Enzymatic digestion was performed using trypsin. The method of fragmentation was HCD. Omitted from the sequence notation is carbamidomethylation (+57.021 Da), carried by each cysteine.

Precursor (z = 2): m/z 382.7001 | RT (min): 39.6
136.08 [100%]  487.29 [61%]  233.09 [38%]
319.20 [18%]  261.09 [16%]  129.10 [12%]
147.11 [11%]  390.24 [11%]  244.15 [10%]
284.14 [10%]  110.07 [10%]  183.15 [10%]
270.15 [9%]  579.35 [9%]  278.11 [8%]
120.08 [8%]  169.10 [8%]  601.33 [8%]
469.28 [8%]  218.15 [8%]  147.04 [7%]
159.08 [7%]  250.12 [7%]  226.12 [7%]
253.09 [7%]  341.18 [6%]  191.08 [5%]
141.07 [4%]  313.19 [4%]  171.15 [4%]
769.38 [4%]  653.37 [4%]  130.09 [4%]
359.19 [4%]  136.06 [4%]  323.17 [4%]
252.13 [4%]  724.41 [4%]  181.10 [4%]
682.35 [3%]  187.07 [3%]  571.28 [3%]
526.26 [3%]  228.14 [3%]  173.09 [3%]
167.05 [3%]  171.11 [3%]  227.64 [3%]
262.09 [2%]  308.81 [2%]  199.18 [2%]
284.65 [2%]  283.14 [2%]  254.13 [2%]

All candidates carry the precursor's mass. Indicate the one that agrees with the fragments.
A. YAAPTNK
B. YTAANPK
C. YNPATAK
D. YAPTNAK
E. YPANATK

(C)

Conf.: 99%
Peak annotations: 136.08 imm Y | 487.29 y5 | 319.20 y3 | 261.09 b2-NH3 | 129.10 y1-H2O | 147.11 y1 | 390.24 y4 | 244.15 y5++ | 270.15 internal-PAT | 278.11 b2 | 169.10 internal-PA | 601.33 y6 | 469.28 y5-H2O | 218.15 y2 | 250.12 a2 | 341.18 internal-PATA | 130.09 y1-NH3 | 252.13 internal-PAT-H2O | 173.09 internal-AT | 283.14 internal-NPA